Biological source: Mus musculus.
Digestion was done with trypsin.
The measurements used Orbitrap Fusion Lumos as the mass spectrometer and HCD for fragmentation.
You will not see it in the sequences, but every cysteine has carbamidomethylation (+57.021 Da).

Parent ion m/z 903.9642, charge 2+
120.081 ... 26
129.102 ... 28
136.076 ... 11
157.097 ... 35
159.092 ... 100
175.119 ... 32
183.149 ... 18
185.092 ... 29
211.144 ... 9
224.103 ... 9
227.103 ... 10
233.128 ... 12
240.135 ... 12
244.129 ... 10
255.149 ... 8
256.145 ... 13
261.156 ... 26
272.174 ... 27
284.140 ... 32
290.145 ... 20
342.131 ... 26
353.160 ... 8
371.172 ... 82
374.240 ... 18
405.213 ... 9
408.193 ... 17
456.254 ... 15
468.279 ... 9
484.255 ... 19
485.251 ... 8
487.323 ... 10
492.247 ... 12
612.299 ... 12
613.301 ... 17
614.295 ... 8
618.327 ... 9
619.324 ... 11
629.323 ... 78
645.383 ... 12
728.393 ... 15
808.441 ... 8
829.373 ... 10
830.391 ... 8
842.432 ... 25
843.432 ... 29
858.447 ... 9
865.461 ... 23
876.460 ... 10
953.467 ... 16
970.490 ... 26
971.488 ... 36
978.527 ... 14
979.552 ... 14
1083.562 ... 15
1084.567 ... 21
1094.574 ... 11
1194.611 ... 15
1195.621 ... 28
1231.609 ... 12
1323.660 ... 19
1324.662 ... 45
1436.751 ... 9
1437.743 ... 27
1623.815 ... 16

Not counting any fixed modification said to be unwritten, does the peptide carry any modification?
Negative.

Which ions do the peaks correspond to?
Imm-W: 159.092
b3: 371.172
a2: 157.097
b2: 185.092
y1-H2O: 129.102
y2: 261.156
y8: 865.461
b4: 484.255
y12: 1323.660
y3: 374.240
b5: 613.301
y6: 645.383
Imm-Y: 136.076
y4: 487.323
b7: 829.373
y2-NH3: 244.129
y13: 1436.751
y7: 808.441
b3-H2O: 353.160

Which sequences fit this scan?
SPWIETDIGYSALINK
How sure: almost certain
Competing matches: n/a
Probable co-eluting peptide: EKPYFPIPEDCTFIQNVPLEDR/3 at m/z 903.11, with y1 175.119, y2 290.145, y5 629.323, y6 728.393, y7 842.432, y8 970.490